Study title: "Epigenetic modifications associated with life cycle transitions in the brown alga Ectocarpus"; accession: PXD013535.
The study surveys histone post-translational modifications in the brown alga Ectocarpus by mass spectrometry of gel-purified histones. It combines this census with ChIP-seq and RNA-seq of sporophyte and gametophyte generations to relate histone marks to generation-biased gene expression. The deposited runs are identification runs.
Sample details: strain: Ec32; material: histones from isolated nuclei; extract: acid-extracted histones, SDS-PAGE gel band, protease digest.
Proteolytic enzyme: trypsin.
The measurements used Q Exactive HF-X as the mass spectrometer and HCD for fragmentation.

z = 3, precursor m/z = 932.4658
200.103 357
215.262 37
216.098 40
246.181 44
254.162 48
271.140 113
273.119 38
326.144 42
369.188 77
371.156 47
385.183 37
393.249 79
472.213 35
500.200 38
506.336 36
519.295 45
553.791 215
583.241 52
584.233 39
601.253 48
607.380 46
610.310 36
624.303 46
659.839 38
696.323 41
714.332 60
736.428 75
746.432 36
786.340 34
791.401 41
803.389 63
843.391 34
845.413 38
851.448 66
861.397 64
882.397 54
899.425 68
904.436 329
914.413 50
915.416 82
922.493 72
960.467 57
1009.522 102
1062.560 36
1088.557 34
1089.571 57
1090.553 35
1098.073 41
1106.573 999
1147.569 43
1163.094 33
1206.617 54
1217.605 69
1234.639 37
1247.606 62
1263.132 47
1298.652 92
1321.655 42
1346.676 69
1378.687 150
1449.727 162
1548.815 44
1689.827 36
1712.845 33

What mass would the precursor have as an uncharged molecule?
Applying (m/z − 1.00728) × 3 yields 2794.376 Da.

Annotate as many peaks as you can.
m/z 246.181: y2 +VK
m/z 393.249: y3 +F
m/z 506.336: y4 +L
m/z 607.380: y5 +T
m/z 736.428: y6 +E
m/z 851.448: y7 +D
m/z 922.493: y8 +A
m/z 1009.522: y9 +S
m/z 1106.573: y10 +P
m/z 553.791: y10++
m/z 1234.639: y11 +Q
m/z 1321.655: y12 +S
m/z 1378.687: y13 +G
m/z 1449.727: y14 +A
m/z 1062.560: y20++
m/z 1098.073: y21++ +A
m/z 1263.132: y24++ +NSE
m/z 1298.652: y25++ +A
m/z 200.103: b2 +AQ
m/z 271.140: b3 +A
m/z 385.183: b4 +N
m/z 472.213: b5 +S
m/z 601.253: b6 +E
m/z 786.340: b8 +AN
m/z 899.425: b9 +L
m/z 1247.606: b12 +GKY
m/z 624.303: b12++
m/z 1346.676: b13 +V
m/z 1689.827: b17
m/z 845.413: b17++
m/z 1088.557: y10-H2O
m/z 1217.605: y11-NH3
m/z 1089.571: y21-NH3++
m/z 583.241: b6-H2O
m/z 584.233: b6-NH3
m/z 882.397: b9-NH3
m/z 216.098: int(SQ)
m/z 273.119: int(ANS)
m/z 371.156: int(PSAD)
m/z 500.200: int(PSADE)

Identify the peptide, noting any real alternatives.
AQANSEANLGKYVAGSQPSADETLFVK
Probability correct: 0.99
Lower-ranked matches: none found

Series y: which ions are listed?
y2, y3, y4, y5, y6, y7, y8, y9, y10, y11, y12, y13, y14, y20, y21, y24 and y25.

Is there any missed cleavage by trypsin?
The sequence shows 1: after K11.